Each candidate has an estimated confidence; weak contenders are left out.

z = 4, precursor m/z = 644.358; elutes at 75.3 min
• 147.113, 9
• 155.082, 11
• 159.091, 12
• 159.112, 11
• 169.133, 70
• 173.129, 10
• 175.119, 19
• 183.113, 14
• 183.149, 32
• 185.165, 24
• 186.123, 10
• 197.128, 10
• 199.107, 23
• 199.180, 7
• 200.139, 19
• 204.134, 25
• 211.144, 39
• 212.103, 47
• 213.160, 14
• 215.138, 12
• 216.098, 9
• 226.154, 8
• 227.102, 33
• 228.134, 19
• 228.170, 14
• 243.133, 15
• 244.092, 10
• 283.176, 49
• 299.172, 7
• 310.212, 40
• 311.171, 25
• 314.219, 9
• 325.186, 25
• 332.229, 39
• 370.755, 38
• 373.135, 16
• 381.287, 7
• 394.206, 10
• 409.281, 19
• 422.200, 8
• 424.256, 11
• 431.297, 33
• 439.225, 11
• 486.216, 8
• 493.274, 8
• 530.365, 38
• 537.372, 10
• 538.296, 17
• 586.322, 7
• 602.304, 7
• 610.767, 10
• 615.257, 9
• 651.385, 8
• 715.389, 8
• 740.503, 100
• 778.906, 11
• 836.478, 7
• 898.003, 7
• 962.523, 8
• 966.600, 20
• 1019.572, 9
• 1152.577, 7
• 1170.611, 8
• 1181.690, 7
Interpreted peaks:
y1 147.113
y2 204.134
y3 332.229
y4 431.297
y5 530.365
y7 740.503
y7^2+ 370.755
y9 966.600
y11 1181.690
y16^2+ 898.003
y17^2+ 962.523
b3 212.103
b4 311.171
b5 439.225
b6 538.296
b7 651.385
y2-H2O 186.123
y3-H2O 314.219
b5-NH3 422.200
a4 283.176
PLV internal 310.212
PVQ internal 325.186
EDQ internal 373.135
PLVV internal 409.281
PVQV internal 424.256
LEDQ internal 486.216
PLVVK internal 537.372
Shortlist:
1) GGPVQVLEDQELKSQPEPLVVKGK - 0.99
Mods: none; Theoretical neutral mass: 2573.4065 Da; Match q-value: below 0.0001; Protein match: Methanethiol oxidase (SELENBP1, F7CI32); Location: 473-496; Protein's organism: Equus caballus; Neutral mass: 2573.403 Da

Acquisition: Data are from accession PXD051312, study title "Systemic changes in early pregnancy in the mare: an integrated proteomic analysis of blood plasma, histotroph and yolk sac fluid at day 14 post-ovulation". Organism of origin: Equus caballus. Enzymatic digestion was performed using trypsin. Fragmented by HCD.